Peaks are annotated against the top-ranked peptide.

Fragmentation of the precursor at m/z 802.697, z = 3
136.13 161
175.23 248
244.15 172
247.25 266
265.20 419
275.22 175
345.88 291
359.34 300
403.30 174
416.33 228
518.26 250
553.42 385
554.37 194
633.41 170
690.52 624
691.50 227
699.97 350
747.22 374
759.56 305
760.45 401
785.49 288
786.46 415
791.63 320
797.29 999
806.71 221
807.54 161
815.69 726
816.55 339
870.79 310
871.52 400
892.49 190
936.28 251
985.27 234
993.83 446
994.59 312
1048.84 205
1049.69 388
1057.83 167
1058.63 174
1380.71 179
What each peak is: 175.23 y1, 416.33 y3, 553.42 y4, 345.88 y5++, 892.49 y7, 747.22 y12++, 815.69 y13++, 936.28 y15++, 993.83 y16++, 1057.83 y17++, 806.71 y13-H2O++, 1048.84 y17-H2O++, 275.22 b2-H2O, 518.26 b4-H2O, 265.20 a2, 403.30 b3-H2O or y6++, 690.52 y5 or y11++, 136.13 imm Y
Candidate: EYQDLQHLDNEESDHHQLR, very strong
Modifications: none
Theoretical neutral mass: 2405.0632 Da
Backbone bonds with an ion: 10 of 18
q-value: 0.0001
Protein match: Asialoglycoprotein receptor 1 (ASGR1, P07306)
Residues: 4-22
Precursor neutral mass: 2405.069 Da
Stretches of unproven order: E1-Y2, L5-Q6, L8-E12, S13-D14, Q17-L18

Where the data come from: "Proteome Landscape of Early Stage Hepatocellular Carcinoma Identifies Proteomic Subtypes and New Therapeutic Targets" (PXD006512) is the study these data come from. The material is from Homo sapiens. Digestion: trypsin. Precursors were fragmented using HCD; instrument: Orbitrap Fusion. Expect fragment mass errors of up to 0.5 m/z.